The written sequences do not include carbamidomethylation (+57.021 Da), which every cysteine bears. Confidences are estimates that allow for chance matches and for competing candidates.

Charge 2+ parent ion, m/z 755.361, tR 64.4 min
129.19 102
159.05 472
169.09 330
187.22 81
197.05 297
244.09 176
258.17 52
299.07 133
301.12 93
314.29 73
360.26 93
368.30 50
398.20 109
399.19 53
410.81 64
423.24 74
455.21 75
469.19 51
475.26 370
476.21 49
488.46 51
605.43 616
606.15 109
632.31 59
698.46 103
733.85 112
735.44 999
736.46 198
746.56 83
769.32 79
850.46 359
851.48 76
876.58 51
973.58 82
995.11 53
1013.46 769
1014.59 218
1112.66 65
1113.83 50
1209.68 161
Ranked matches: {"GGWPVYDPYATQR": 0.99}
Formula: C70H96N18O20
Theoretical neutral mass: 1508.7048 Da
Intensity explained: 70%
Cleavages seen: 7 of 12
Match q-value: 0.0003
Marked peaks:
129.19 102 unassigned
159.05 472 immonium W
169.09 330 unassigned
187.22 81 unassigned
197.05 297 unassigned
244.09 176 unassigned
258.17 52 unassigned
299.07 133 unassigned
301.12 93 b3
314.29 73 unassigned
360.26 93 unassigned
368.30 50 y6^2
398.20 109 b4
399.19 53 unassigned
410.81 64 unassigned
423.24 74 unassigned
455.21 75 unassigned
469.19 51 a5
475.26 370 y4
476.21 49 y4 13C
488.46 51 unassigned
605.43 616 y10^2
606.15 109 unassigned
632.31 59 a6
698.46 103 y11^2
733.85 112 unassigned
735.44 999 y6
736.46 198 y6 13C
746.56 83 precursor-H2O^2
769.32 79 unassigned
850.46 359 y7
851.48 76 y7 13C
876.58 51 unassigned
973.58 82 unassigned
995.11 53 unassigned
1013.46 769 y8
1014.59 218 y8 13C
1112.66 65 y9
1113.83 50 y9 13C
1209.68 161 y10

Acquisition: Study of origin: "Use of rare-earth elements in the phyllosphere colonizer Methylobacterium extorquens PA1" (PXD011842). Sampled organism(s): Methylorubrum extorquens PA1. Digestion protease: trypsin. Fragment spectra were generated by HCD and measured on Orbitrap Fusion. MS2 resolution: low (0.5 m/z tolerance).